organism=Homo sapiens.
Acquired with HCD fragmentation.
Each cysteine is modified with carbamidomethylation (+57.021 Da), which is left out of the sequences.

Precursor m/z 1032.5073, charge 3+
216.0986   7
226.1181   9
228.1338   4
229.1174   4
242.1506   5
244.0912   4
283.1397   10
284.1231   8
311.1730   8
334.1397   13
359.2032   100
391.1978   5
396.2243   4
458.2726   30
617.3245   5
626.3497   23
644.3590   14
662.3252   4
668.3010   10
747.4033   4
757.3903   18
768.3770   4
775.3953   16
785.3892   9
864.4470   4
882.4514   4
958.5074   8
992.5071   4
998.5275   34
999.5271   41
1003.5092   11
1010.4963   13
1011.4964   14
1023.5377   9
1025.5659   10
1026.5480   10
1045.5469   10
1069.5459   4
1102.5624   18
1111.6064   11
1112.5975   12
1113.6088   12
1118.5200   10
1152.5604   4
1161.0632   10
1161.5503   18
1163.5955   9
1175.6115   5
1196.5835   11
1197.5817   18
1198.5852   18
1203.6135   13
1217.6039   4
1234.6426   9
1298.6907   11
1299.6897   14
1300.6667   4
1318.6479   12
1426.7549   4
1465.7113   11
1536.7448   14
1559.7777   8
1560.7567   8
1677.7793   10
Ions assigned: 359.2032 y3 +PSR, 458.2726 y4 +V, 644.3590 y5 +W, 958.5074 y8 +SNL, 1045.5469 y9 +S, 1102.5624 y10 +G, 1203.6135 y11 +T, 1318.6479 y12 +D, 1465.7113 y13 +F, 1536.7448 y14 +A, 1161.0632 y21²⁺, 334.1397 b3 +FGE, 617.3245 b6 +IGL, 775.3953 b8 +GT, 1559.7777 b15, 626.3497 y5-H2O, 1152.5604 y21-NH3²⁺, 757.3903 b8-H2O, 747.4033 a8, 216.0986 QN[+0.9840]-CO internal, 226.1181 PQ internal, 228.1338 NL internal, 244.0912 QN[+0.9840] internal
Proposed peptide: FGEIGLGTPPQN[+0.9840]FTVAFDTGSSNLWVPSR 50%; FGEIGLGTPPQ[+0.9840]NFTVAFDTGSSNLWVPSR 35%
Precursor neutral mass: 3094.500 Da